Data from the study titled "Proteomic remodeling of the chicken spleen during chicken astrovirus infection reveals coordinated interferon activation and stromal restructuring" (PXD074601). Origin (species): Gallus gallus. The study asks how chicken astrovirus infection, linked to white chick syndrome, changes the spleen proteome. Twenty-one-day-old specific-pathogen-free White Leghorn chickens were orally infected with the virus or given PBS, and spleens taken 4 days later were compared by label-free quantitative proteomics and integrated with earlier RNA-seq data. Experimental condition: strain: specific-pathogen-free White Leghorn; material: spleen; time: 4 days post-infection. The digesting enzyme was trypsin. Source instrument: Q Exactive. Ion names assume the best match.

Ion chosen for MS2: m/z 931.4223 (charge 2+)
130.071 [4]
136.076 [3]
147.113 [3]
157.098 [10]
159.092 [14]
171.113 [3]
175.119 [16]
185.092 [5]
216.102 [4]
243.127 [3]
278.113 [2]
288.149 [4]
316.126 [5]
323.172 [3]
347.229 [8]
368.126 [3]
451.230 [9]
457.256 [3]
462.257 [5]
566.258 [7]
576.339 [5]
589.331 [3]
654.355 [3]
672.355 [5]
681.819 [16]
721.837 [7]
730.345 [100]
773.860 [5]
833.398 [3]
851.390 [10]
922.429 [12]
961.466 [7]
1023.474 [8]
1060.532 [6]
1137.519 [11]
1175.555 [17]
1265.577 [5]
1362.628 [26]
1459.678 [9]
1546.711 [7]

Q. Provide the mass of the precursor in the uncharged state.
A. The expression (m/z − 1.00728) × 2 evaluates to 1860.830 Da.

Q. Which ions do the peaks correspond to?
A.
m/z 175.119: y1
m/z 451.230: y3
m/z 566.258: y4
m/z 851.390: y7
m/z 922.429: y8
m/z 1023.474: y9
m/z 1137.519: y10
m/z 1265.577: y11
m/z 1362.628: y12
m/z 681.819: y12²⁺
m/z 1459.678: y13
m/z 730.345: y13²⁺
m/z 1546.711: y14
m/z 773.860: y14²⁺
m/z 316.126: b2
m/z 721.837: y13-NH3²⁺
m/z 157.098: SP-CO internal
m/z 171.113: GL internal
m/z 185.092: SP internal
m/z 323.172: PPQ internal
m/z 159.092: imm. W

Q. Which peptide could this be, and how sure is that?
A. WESPPQNTAGLDDFER
Assignment confidence: confident

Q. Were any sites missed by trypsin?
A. No site was missed.